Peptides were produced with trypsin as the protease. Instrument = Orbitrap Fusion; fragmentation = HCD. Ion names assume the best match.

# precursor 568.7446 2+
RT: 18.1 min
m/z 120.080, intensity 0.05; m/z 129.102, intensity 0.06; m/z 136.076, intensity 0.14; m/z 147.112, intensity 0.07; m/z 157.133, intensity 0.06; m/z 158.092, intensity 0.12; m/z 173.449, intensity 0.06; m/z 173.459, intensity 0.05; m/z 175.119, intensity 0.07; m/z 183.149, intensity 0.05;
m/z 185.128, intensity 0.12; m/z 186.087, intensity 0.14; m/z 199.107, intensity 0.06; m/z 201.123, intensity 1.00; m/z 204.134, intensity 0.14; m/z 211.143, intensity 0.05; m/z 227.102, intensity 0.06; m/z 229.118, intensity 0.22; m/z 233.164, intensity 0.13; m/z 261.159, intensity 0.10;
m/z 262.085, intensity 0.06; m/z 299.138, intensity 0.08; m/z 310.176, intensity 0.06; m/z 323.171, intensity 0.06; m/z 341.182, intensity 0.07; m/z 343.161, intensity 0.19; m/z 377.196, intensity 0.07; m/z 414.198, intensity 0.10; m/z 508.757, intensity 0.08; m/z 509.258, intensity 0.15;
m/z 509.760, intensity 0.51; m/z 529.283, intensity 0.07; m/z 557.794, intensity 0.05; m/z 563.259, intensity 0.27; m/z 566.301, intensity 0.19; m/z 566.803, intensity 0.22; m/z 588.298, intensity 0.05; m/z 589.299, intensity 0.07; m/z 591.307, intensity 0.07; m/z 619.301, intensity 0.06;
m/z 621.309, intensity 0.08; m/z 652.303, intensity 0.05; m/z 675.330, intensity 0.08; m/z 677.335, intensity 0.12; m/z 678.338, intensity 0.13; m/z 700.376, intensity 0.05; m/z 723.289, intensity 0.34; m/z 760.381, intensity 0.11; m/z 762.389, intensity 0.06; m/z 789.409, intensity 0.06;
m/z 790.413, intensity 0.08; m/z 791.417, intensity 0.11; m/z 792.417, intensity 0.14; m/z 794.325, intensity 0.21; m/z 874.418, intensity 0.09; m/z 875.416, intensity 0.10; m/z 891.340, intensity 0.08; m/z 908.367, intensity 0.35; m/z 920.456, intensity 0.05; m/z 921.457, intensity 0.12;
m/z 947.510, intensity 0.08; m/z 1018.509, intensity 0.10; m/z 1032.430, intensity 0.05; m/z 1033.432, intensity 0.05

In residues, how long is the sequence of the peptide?
10 amino acid residues.

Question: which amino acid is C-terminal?
That is arginine (R).

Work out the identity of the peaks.
175.119 is y1 +R, 377.196 is y3 +MA, 563.259 is y5 +GE, 723.289 is y6 +C[+57.0215], 794.325 is y7 +A, 908.367 is y8 +N, 229.118 is b2 +DI, 343.161 is b3 +N, 414.198 is b4 +A, 891.340 is b8, 158.092 is y1-NH3, 201.123 is a2

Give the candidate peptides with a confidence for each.
  DINAC[+57.0215]GEMAR | near certain

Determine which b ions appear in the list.
b2, b3, b4 and b8.

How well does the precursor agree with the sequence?
Theoretical m/z 568.7448; mass error -0.3 ppm.

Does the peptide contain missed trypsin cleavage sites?
Missed sites: 0.